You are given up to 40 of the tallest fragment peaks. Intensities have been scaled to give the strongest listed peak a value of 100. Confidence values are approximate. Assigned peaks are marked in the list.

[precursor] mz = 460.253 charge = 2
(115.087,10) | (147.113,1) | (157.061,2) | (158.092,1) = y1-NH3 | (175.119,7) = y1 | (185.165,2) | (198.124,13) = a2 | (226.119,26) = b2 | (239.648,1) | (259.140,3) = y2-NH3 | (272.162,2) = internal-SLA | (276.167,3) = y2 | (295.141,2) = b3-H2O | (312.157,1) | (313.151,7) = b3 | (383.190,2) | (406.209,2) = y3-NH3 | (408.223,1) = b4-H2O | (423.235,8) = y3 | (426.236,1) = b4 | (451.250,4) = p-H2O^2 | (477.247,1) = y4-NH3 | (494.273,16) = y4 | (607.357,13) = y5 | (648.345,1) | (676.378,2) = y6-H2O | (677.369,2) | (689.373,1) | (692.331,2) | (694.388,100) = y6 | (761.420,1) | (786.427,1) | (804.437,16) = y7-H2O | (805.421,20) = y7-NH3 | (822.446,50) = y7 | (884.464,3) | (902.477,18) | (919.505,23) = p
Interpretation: PQSLAFTR - almost certain
Elemental formula: C41H66N12O12; Protein match: Tight junction protein 2 (Tjp2, Q9Z0U1); Residues: 600-607; Cleavage: one end was not made by the enzyme; Order not fixed by the main ion series: none

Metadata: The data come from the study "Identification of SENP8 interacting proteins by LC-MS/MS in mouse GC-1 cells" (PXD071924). Sampled organism(s): Mus musculus. Conditions of this sample: strain: GC-1 spermatogonial cell line; material: cell lysate; genotype: Flag-SENP8 overexpression; extract: anti-Flag immunoprecipitation, in-gel digest. The peptides come from proteins digested with trypsin. Data were collected on Orbitrap Fusion Lumos. Fragment m/z values are singly charged equivalents where a charge could be assigned, and as recorded otherwise.